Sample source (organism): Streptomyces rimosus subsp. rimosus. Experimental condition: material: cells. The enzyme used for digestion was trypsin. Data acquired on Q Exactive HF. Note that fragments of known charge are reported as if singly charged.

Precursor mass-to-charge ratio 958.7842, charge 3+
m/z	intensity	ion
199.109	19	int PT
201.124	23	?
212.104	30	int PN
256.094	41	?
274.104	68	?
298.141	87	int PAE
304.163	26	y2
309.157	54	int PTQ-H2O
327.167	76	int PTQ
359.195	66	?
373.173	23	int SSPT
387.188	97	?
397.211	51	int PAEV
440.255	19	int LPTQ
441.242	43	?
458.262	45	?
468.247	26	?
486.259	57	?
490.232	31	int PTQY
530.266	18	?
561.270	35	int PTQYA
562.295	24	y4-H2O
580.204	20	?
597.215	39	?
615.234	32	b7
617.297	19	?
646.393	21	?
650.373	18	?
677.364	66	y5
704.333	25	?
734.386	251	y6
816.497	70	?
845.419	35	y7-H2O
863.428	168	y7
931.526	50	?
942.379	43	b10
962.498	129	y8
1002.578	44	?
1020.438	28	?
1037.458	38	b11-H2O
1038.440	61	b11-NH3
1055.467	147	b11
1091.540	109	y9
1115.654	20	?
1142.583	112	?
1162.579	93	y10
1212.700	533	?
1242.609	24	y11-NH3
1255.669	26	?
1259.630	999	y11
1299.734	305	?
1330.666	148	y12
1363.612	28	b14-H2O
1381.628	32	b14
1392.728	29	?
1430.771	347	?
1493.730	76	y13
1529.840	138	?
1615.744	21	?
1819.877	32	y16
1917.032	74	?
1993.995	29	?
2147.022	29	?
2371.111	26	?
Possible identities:
1) DGGPNSSPTELPTQYAPAEVEGPLYER (99%)
Theoretical neutral mass: 2873.3355 Da
Share of listed intensity explained: 54%
From protein: Valine--tRNA ligase (valS, A0ABY3Z8G7)
Taxon: Streptomyces rimosus
Order not fixed by the main ion series: D1-S7, P8-E10, P12-Q14, P23-Y25, E26-R27